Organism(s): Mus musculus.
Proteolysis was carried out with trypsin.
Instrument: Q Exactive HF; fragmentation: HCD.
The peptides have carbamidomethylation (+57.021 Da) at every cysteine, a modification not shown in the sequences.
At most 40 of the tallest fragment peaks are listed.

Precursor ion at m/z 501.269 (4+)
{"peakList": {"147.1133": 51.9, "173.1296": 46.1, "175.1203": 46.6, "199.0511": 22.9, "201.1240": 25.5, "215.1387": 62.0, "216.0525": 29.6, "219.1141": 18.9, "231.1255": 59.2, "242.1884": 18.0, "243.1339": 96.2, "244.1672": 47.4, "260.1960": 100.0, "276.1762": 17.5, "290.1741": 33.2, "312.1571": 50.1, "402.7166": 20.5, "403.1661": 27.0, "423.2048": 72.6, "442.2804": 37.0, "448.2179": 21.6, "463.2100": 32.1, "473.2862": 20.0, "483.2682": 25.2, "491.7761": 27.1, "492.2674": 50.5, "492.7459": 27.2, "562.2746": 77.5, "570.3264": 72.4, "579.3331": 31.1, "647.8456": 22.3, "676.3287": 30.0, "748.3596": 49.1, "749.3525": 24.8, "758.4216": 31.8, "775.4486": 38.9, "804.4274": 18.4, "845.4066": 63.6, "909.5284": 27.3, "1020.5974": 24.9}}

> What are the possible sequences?
- RITAHEALKHPWVCQR, high

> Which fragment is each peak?
y1 +R: 175.1203
y3 +CQ: 463.2100
y4 +V: 562.2746
y5 +W: 748.3596
y6 +P: 845.4066
y6(2+): 423.2048
y10(2+): 647.8456
b4: 442.2804
b5 +H: 579.3331
b5(2+): 290.1741
b9: 1020.5974
b10-H2O(2+): 570.3264

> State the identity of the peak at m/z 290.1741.
The ion b5(2+) gives the peak at m/z 290.1741; it corresponds to the first 5 residues (RITAH), charge 2+.